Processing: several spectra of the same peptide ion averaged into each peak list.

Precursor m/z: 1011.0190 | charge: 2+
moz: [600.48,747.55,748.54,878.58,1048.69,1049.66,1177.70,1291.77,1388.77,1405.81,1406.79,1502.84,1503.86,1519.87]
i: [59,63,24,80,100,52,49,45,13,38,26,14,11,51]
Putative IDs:
  LMGSLNNNEGLMFGVVVAR (0.90)
Mods: none | Monoisotopic mass: 2020.0234 Da | Cleavages seen: 8 of 18 | Order taken from the database: L1-L5, G10-L11, G14-R19
Peak labels: 600.48 y(6), 747.55 y(7), 878.58 y(8), 1048.69 y(10), 1177.70 y(11), 1291.77 y(12), 1405.81 y(13), 1519.87 y(14), 1388.77 y(13)-NH3, 1502.84 y(14)-NH3, 748.54 y(7) iso1, 1049.66 y(10) iso1, 1406.79 y(13) iso1, 1503.86 y(14)-NH3 iso1

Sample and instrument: The sample was sourced from Zea mays. The fragmentation method was HCD. Expect fragment mass errors of up to 0.5 m/z.